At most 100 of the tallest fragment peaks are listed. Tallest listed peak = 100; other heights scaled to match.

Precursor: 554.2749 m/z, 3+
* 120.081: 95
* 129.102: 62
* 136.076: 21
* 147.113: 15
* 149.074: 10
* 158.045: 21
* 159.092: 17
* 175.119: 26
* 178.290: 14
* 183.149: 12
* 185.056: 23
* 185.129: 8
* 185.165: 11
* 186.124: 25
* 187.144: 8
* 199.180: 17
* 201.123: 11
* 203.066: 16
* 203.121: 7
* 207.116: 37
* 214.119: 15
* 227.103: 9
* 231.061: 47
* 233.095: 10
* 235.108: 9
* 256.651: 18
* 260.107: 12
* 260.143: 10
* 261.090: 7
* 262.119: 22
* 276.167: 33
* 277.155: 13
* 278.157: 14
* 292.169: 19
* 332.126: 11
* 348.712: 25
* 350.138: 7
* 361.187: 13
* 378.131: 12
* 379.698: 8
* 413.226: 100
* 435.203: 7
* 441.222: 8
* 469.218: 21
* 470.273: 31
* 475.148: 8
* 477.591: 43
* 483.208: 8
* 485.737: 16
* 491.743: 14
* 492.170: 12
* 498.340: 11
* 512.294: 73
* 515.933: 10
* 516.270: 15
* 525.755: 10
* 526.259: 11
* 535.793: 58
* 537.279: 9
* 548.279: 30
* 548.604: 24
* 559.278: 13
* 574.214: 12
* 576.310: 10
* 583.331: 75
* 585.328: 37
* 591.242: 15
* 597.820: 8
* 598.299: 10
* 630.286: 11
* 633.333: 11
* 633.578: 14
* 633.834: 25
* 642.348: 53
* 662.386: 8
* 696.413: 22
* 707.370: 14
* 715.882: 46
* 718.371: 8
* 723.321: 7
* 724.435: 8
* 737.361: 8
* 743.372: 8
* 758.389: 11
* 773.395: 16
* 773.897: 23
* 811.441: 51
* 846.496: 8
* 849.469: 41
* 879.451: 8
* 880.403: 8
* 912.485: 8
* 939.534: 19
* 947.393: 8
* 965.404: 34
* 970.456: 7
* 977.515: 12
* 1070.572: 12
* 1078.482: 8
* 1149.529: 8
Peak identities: imm. F = 120.081, y1 = 175.119, LA internal = 185.129, NV-CO internal = 186.124, a2 = 203.066, y3++ = 207.116, NV internal = 214.119, b2 = 231.061, y4++ = 256.651, MK internal = 260.143, FN internal = 262.119, y2 = 276.167, y5++ = 292.169, y6++ = 348.712, a3 = 350.138, FNV internal = 361.187, b3 = 378.131, y3 = 413.226, y8++ = 470.273, b4-NH3 = 475.148, y12+++ = 477.591, b8++ = 483.208, b4 = 492.170, y4 = 512.294, y13+++ = 515.933, y13+++ 13C = 516.270, y9++ = 535.793, parent-NH3+++ = 548.604, b5-NH3 = 574.214, y5 = 583.331, y10++ = 585.328, b5 = 591.242, y11-NH3++ = 633.834, y11++ = 642.348, y6 = 696.413, y12-NH3++ = 707.370, y12++ = 715.882, y13++ = 773.395, y13++ 13C = 773.897, y7 = 811.441, y8 = 939.534, b8-H2O = 947.393, b8 = 965.404, y9 = 1070.572, b9 = 1078.482, b10 = 1149.529
Top hit: N(deam)DFNVMKDLAVHTR
Assignment confidence: 99%
Modified residues: deamidation on N1 | Precursor mass error: -0.6 ppm | Explained intensity: 65% | Precursor neutral mass: 1659.803 Da

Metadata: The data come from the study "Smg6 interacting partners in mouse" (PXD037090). The sample originates from Mus musculus. The peptides come from proteins digested with trypsin. Spectra were recorded on LTQ Orbitrap Elite using HCD fragmentation.